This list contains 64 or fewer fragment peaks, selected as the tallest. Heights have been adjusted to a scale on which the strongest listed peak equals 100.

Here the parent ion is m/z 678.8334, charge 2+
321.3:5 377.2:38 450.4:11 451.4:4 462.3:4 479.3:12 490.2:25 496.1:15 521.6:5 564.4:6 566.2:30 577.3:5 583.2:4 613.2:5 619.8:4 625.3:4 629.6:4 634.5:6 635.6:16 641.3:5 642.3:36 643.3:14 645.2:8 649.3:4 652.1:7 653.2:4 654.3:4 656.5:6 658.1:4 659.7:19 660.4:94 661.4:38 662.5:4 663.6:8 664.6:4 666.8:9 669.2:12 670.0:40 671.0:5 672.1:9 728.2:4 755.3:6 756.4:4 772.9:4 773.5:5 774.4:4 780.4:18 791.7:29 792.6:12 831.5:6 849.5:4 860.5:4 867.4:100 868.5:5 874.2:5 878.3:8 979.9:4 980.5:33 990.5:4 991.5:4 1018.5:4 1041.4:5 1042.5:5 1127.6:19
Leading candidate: NDFISTLSSASSK
Certainty: 99%
Modifications: none
Formula: C57H93N15O23
Monoisotopic mass: 1355.6569 Da
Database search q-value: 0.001
Organism: Borreliella burgdorferi
Peak labels: 321.3 is y3; 377.2 is b3; 479.3 is y5; 490.2 is b4; 564.4 is y11++; 566.2 is y6; 577.3 is b5; 670.0 is precursor-H2O++; 780.4 is y8; 849.5 is y9-H2O; 860.5 is b8-H2O; 867.4 is y9; 868.5 is y9 isotope; 878.3 is b8; 980.5 is y10; 1018.5 is b10-H2O; 1127.6 is y11

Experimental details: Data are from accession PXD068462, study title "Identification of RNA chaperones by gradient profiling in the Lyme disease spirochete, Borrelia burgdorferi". Sampled organism(s): Borreliella burgdorferi. Digestion: trypsin. Tandem mass spectra were obtained on LTQ Orbitrap Velos by means of CID fragmentation. Fragment masses are of low resolution, good to about 0.5 m/z.